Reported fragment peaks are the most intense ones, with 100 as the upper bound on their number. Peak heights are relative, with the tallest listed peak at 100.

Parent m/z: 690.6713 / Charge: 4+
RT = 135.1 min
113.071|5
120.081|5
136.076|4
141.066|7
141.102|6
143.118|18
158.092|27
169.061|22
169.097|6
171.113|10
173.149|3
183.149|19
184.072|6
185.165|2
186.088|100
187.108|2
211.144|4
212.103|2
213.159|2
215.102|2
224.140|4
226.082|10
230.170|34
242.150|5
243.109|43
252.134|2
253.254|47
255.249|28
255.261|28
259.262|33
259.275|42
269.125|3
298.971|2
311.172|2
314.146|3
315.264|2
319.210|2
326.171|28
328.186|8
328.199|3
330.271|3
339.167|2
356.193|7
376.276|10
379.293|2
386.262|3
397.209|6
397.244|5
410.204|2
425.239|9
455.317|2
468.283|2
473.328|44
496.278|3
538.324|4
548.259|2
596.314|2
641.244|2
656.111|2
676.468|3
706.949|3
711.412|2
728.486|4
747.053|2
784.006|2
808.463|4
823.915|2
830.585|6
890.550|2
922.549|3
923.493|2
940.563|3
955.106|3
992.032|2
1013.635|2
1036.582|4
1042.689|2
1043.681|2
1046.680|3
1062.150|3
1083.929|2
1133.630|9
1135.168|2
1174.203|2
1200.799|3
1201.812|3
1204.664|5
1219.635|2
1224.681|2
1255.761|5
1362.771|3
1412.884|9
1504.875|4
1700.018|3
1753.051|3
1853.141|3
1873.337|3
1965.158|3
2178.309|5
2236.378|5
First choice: NAGIAPLDVLVQRPDGSLIK[TMT6plex]PK[TMT6plex] (near certain)
Formula: C119[13C]8H217N31[15N]2O34; Bond coverage: 11 of 21; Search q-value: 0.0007; From protein: Calponin-homology (CH) domain-containing protein (MGAL_10B092334B, A0A8B6CEG0); Organism: Mytilus galloprovincialis; Order not fixed by the main ion series: N1-A2, A5-P6, D8-V9, L10-R13, P14-D15, G16-I19
Peak annotations: 376.276 [y(1)], 473.328 [y(2)], 830.585 [y(3)], 1200.799 [y(7)], 1412.884 [y(9)], 706.949 [y(9)(2+)], 955.106 [y(13)(2+)], 1062.150 [y(15)(2+)], 2236.378 [y(16)], 186.088 [b(2)], 243.109 [b(3)], 356.193 [b(4)], 455.317 [y(2)-H2O], 169.061 [b(2)-NH3], 226.082 [b(3)-NH3], 339.167 [b(4)-NH3], 410.204 [b(5)-NH3], 1135.168 [b(20)-H2O(2+)], 158.092 [a(2)], 328.199 [a(4)], 242.150 [AGI internal], 326.171 [PLD internal], 328.186 [LDV internal], 397.209 [APLD internal], 425.239 [PLDV internal], 538.324 [PLDVL internal], 230.170 [intact tag], 1201.812 [y(7) iso1]

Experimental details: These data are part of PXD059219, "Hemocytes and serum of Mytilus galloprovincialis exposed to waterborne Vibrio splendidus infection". Organism(s): Mytilus galloprovincialis. Sample conditions: run type: fraction series; material: hemocytes; tmt mix: 5 control and 5 Vibrio splendidus infected pools; fraction: high pH fraction 6. Proteolytic enzyme: trypsin. Analysis was carried out on LTQ Orbitrap Elite.